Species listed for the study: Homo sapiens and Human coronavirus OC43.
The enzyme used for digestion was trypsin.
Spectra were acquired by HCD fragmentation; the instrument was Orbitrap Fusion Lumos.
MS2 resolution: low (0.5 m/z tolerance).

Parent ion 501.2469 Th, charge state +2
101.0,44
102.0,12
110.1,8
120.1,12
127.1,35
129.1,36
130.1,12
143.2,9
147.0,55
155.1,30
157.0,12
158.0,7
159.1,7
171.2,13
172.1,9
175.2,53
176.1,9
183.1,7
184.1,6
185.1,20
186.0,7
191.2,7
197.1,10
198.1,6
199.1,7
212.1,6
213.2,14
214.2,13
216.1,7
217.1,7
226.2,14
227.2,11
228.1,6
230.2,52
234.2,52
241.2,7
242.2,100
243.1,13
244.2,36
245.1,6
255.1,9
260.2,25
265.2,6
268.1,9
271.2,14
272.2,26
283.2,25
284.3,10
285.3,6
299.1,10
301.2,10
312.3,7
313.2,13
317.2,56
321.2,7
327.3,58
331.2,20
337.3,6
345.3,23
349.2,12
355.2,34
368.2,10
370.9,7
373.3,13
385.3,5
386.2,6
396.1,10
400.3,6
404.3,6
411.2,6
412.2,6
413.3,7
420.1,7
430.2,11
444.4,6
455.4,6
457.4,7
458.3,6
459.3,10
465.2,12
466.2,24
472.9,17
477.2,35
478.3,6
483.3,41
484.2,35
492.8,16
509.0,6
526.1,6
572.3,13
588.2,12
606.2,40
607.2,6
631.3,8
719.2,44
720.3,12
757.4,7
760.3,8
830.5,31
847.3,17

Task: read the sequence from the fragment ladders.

Precursor m/z 501.2469, charge 2+, neutral mass 1000.479 Da.

For the y series, read from the C-terminus and start from water plus a proton (19.018):
y1 147.0: +128.0 = K/Q
y2 234.2: +87.2 = S
y3 349.2: +115.0 = D
y4 420.1: +70.9 = A
y5 477.2: +57.1 = G
y6 606.2: +129.0 = E
y7 719.2: +113.0 = L/I
y8 847.3: +128.1 = K/Q
The whole peptide (MH+) lies 154.2 above the last y ion, matching a gap consistent with G + P

From a start of one proton (1.007), the b ions read from the N-terminal end:
b2 155.1: +154.1 = a gap consistent with G + P
b3 283.2: +128.1 = K/Q
b4 396.1: +112.9 = L/I

Result: <gap 154.1>(K/Q)LEGADS(K/Q), incomplete where a mass is shown. Any L could be I.

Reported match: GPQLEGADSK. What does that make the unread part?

154.1 Da is GP, whose residues add up to 154.074.
Calculated mass 1000.483 Da; observed 1000.479 Da.

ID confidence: confident
What each peak is: 127.1 (a2), 129.1 (y1-H2O), 147.0 (y1), 155.1 (b2), 216.1 (y2-H2O), 234.2 (y2), 255.1 (a3), 265.2 (b3-H2O), 283.2 (b3), 331.2 (y3-H2O), 349.2 (y3), 368.2 (a4), 396.1 (b4), 420.1 (y4), 472.9 (y9 2+), 477.2 (y5), 478.3 (y5 13C), 588.2 (y6-H2O), 606.2 (y6), 607.2 (y6 13C), 719.2 (y7), 720.3 (y7 13C), 847.3 (y8)